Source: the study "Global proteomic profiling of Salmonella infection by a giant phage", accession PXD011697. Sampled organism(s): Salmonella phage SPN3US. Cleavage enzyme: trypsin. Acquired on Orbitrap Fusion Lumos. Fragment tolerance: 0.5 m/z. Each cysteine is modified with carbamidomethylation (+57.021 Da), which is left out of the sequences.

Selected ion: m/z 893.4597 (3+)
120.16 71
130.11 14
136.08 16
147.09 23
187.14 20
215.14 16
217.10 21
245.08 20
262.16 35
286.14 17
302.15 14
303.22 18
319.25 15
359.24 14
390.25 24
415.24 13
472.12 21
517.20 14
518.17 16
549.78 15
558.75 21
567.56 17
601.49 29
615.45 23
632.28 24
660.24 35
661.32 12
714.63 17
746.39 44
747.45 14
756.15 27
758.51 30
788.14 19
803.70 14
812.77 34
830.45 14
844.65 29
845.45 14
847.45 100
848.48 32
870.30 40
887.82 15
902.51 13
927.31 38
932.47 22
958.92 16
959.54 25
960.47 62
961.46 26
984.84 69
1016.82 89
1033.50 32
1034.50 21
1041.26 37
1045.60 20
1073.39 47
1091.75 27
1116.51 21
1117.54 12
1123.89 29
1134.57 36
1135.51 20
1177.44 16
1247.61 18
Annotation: 120.16 = F immonium | 130.11 = y1-17 or b2^2 | 136.08 = Y immonium | 147.09 = y1 | 286.14 = y3-17 | 303.22 = y3 | 390.25 = y4 | 517.20 = b9^2 | 518.17 = y5 | 632.28 = y6 | 660.24 = b6 or b12^2 | 746.39 = y7 | 747.45 = y7 13C | 803.70 = b15^2 | 847.45 = y8 | 848.48 = y8 13C | 870.30 = b8 | 887.82 = prec-18^3 | 960.47 = y9 | 1033.50 = b9 | 1034.50 = b9 13C | 1073.39 = y10 | 1116.51 = b10-18 | 1134.57 = b10 | 1135.51 = b10 13C | 1247.61 = b11
Best candidate: (-17.03)-QFSGTRPLYTLADDGLLTNNQSGVK (prob. 90%)
Mods: cyclisation to pyroglutamate on the N-terminus
Calculated monoisotopic mass: 2677.3348 Da
Error: +8.4 ppm
Cleavages seen: 13 of 24
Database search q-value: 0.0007
Order not shown by the fragments: Q1-L8, A12-G15, G23-V24